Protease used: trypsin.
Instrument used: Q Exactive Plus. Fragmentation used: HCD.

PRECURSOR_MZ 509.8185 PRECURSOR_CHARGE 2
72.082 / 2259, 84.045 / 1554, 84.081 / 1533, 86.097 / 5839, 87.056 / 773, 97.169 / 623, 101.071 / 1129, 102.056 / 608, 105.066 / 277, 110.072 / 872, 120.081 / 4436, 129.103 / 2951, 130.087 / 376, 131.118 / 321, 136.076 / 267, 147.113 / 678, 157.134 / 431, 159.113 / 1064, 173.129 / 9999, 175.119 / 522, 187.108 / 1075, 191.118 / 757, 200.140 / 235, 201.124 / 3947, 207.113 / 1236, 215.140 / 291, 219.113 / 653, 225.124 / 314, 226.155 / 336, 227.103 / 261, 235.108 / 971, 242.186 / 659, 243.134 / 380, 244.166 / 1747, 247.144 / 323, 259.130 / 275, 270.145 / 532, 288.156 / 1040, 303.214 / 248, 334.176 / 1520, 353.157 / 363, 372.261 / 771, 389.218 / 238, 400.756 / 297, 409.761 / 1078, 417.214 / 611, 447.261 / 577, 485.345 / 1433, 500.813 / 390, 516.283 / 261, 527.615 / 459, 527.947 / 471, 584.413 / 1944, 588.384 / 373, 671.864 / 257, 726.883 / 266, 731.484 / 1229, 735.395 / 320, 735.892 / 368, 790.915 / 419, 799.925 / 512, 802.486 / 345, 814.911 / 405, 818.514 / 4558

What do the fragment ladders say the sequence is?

The precursor, m/z 509.8185 with charge state 2+, has neutral mass 1017.622 Da.

Here is the y series, read from the C-terminus and starting from water plus a proton (19.018):
y1 147.113: +128.095 = K
y2 244.166: +97.053 = P
y3 372.261: +128.095 = K
y4 485.345: +113.084 = L/I
y5 584.413: +99.068 = V
y6 731.484: +147.071 = F
y7 818.514: +87.030 = S
Whole peptide (MH+) minus the last y ion: 200.12 = a gap that could be L/I + S, or T + V

The b series is read from the N-terminus and starts from a proton (1.007):
b2 201.124: +200.117 = a gap that could be L/I + S, or T + V
b3 288.156: +87.032 = S

That gives <gap 200.117>SFVLKPK; these steps do not settle the rest. L is written for L/I.

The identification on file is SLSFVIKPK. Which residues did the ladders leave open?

- SL: calculated 200.116, observed 200.117
The peptide's calculated mass is 1017.622 Da.

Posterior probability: 99%
Fragment matches:
mz,ion
147.113,y1
244.166,y2
372.261,y3
485.345,y4
584.413,y5
731.484,y6
818.514,y7
409.761,y7^2
201.124,b2
288.156,b3
129.103,y1-18
130.087,y1-17
226.155,y2-18
400.756,y7-18^2
270.145,b3-18
417.214,b4-18
516.283,b5-18
173.129,a2
500.813,p-18^2
207.113,int. SF-28
235.108,int. SF
242.186,int. IK
247.144,int. FV
334.176,int. SFV
447.261,int. LSFV
72.082,imm. V
84.081,imm. K-17
86.097,imm. L/I
120.081,imm. F